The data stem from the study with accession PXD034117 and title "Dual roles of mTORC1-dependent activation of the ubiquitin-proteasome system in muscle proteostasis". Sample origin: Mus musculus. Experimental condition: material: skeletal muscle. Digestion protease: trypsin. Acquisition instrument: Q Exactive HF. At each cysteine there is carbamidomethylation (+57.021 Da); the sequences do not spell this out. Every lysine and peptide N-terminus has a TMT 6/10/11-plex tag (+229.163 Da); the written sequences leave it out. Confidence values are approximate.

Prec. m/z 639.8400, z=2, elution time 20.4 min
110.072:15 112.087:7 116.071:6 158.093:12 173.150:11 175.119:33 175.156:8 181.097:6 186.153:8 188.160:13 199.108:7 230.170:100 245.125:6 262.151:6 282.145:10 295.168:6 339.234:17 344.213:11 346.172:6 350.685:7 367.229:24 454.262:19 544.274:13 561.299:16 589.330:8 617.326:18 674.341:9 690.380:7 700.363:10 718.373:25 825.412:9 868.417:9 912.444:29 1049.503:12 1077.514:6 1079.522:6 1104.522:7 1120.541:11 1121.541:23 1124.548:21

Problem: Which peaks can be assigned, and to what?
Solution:
y1: 175.12
y2: 262.15
y5: 561.30
y7: 825.41
y8: 912.44
b1: 367.23
b2: 454.26
b3: 617.33
b4: 718.37
y1-NH3: 158.09
y2-NH3: 245.13
y3-NH3: 346.17
y5-NH3: 544.27
b4-H2O: 700.36
b4-H2O 2+: 350.69
a1: 339.23
a3: 589.33
a4: 690.38
internal TP-H2O: 181.10
internal TP: 199.11
immonium H: 110.07
immonium R-NH3: 112.09
intact tag: 230.17

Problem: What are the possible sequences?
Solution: HSYTPTTSR, 99%

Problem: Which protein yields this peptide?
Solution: Actin-binding LIM protein 1 (Ablim1, Q8K4G5), residues 508 to 516.

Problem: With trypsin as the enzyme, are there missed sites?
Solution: No missed sites.